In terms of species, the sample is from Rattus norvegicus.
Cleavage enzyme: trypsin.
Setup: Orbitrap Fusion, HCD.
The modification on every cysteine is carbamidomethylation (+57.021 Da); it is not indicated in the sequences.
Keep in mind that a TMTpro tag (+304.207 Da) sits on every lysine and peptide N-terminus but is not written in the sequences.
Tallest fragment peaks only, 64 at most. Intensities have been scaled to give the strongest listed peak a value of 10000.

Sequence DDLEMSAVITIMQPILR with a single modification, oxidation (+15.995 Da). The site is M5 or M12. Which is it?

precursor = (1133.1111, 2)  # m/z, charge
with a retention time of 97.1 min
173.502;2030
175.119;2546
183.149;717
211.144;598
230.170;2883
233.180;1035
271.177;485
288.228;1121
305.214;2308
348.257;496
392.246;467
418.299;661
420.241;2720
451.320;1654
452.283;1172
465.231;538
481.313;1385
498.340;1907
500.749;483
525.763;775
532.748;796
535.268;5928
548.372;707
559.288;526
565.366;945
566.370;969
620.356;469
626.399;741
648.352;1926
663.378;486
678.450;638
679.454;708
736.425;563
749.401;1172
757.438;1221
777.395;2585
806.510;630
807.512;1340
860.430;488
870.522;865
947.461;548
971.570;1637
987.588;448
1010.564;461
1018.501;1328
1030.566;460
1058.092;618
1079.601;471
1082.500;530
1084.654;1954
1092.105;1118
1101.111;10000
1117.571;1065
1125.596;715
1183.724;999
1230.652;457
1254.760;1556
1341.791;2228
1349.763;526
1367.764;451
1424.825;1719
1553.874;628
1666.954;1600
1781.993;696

Take y8 at 971.570, y9 at 1084.654 and y12 at 1341.791: this evidence fits M5 and not M12. The modified site is M5, giving DDLEM[Oxidation]SAVITIMQPILR.

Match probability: 0.99
Fragment annotation: y1 at 175.12, y2-NH3 at 271.18, cleaved tag at 305.21, a1 at 392.25, b1 at 420.24, internal QPIL at 452.28, y4-NH3 at 481.31, y4 at 498.34, b2 at 535.27, a3 at 620.36, y5 at 626.40, b3 at 648.35, a4 at 749.40, y6 at 757.44, b4 at 777.40, b5-CH4SO at 860.43, y7 at 870.52, b6-CH4SO at 947.46, y8 at 971.57, b7-CH4SO at 1018.50, b7 at 1082.50, y9 at 1084.65, precursor-CH4SO++ at 1101.11, b8-CH4SO at 1117.57, y10 at 1183.72, b9-CH4SO at 1230.65, y11 at 1254.76, y12 at 1341.79, y13-CH4SO at 1424.83, y14-CH4SO at 1553.87, y15-CH4SO at 1666.95, y16-CH4SO at 1781.99